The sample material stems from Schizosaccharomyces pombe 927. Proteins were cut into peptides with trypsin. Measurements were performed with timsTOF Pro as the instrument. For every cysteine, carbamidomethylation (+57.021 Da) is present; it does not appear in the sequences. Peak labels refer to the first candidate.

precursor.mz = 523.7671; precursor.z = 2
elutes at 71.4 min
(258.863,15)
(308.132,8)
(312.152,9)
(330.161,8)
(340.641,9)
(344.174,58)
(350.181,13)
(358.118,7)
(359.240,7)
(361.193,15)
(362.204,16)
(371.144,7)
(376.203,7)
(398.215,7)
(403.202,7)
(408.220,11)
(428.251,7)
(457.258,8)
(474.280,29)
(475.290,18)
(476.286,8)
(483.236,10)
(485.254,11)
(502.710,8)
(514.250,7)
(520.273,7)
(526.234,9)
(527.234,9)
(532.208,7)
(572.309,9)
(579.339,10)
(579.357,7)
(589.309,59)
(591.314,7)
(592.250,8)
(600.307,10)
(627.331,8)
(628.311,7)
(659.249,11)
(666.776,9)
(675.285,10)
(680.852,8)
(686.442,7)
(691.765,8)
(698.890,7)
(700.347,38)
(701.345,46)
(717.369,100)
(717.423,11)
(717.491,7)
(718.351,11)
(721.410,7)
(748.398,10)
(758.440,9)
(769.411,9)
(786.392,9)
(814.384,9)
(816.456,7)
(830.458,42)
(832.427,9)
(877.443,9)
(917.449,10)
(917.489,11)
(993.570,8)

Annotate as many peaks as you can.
{"y2+ +WR": 361.193, "y3+ +L": 474.280, "y4+ +D": 589.309, "y5+ +Q": 717.369, "y6+ +L": 830.458, "y7+ +S": 917.489, "b3+ +ESL": 330.161, "y2-NH3+": 344.174, "y3-NH3+": 457.258, "y5-NH3+": 700.347, "y5-H2O++": 350.181, "b3-H2O+": 312.152}

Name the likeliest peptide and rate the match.
1. ESLQDLWR, probability 0.99